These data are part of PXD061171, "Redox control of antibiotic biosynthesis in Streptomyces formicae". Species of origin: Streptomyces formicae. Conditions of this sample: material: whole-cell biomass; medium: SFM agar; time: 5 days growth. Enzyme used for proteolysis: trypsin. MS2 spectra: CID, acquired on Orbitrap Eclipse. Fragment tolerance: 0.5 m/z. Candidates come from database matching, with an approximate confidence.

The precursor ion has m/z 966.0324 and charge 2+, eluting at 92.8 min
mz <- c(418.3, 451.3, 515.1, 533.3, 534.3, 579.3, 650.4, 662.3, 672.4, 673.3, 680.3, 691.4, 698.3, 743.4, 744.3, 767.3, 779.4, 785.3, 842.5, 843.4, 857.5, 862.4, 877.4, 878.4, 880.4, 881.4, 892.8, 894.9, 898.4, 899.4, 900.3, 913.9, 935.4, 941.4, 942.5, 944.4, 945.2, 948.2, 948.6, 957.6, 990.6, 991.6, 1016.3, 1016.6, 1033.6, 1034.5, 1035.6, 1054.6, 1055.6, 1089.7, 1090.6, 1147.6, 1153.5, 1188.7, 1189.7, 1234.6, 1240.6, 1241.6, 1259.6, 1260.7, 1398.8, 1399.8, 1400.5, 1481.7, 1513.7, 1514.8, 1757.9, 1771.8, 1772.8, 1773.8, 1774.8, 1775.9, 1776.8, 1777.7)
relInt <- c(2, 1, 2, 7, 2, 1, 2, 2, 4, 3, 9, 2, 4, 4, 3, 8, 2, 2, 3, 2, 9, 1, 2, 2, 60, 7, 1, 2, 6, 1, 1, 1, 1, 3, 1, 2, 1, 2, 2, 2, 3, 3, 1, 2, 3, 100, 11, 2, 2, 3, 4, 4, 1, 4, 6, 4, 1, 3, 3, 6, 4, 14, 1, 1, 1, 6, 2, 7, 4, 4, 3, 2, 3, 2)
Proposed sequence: [TMTpro]-LDGTWLVVAPVGEDR [probable, 90%]
Modifications: a TMTpro tag on the N-terminus | Mass error: +0.9 ppm | Bonds covered: 7 of 14 | Neutral mass: 1930.050 Da
Annotated peaks: 533.3 (b2), 534.3 (b2 isotope), 672.4 (y6), 691.4 (b4), 743.4 (y7), 842.5 (y8), 843.4 (y8 isotope), 877.4 (b5), 941.4 (y9), 942.5 (y9 isotope), 990.6 (b6), 1089.7 (b7), 1188.7 (b8), 1259.6 (b9), 1398.8 (y13)